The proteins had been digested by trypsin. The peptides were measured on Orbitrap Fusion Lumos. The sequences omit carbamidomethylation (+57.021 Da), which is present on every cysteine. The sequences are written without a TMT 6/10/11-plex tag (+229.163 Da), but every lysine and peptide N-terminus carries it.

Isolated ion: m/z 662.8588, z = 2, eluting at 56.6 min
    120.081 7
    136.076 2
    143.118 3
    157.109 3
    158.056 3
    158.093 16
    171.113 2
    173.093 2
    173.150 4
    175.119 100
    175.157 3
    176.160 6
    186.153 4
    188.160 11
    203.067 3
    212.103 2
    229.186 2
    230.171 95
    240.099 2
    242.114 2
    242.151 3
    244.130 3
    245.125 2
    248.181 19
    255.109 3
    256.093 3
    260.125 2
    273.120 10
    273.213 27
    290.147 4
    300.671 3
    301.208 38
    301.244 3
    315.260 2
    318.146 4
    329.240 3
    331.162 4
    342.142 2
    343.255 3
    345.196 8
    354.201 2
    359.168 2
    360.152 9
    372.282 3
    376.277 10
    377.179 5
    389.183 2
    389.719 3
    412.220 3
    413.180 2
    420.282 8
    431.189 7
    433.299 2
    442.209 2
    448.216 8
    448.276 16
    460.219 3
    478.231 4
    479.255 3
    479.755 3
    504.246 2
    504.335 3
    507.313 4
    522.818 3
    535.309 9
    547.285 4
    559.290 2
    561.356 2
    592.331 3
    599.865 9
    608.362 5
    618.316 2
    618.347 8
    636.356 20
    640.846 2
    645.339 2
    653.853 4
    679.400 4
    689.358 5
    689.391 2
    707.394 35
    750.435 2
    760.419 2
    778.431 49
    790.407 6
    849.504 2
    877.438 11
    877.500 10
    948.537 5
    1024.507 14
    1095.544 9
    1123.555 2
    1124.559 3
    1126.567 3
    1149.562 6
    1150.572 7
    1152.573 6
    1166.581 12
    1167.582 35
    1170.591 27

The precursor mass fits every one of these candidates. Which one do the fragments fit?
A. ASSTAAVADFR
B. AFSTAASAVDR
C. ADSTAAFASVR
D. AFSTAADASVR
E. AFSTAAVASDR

Select E (AFSTAAVASDR). Matched ions (b and y): 4 for A, 15 for B, 4 for C, 14 for D and 18 for E.

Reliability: 0.99
Annotated peaks: y1 175.119 | y2 290.147 | y3 377.179 | y4 448.216 | y5 547.285 | y6 618.316 | y7 689.358 | y8 790.407 | y9 877.438 | y10 1024.507 | b1 301.208 | b2 448.276 | b3 535.309 | b4 636.356 | b5 707.394 | b6 778.431 | b7 877.500 | b8 948.537 | y1-H2O 157.109 | y1-NH3 158.093 | y2-NH3 273.120 | y3-H2O 359.168 | y3-NH3 360.152 | y4-NH3 431.189 | y10-NH3²⁺ 504.246 | b4-H2O 618.347 | b6-H2O 760.419 | a1 273.213 | a2 420.282 | a3 507.313 | a4 608.362 | a5 679.400 | a6 750.435 | a7 849.504 | precursor-H2O²⁺ 653.853 | AV-CO internal 143.118 | AV internal 171.113 | TA internal 173.093 | SD internal 203.067 | STA-H2O internal 242.114 | AAV internal 242.151 | TAA internal 244.130 | STA internal 260.125 | STAA internal 331.162 | immonium F 120.081 | intact tag 230.171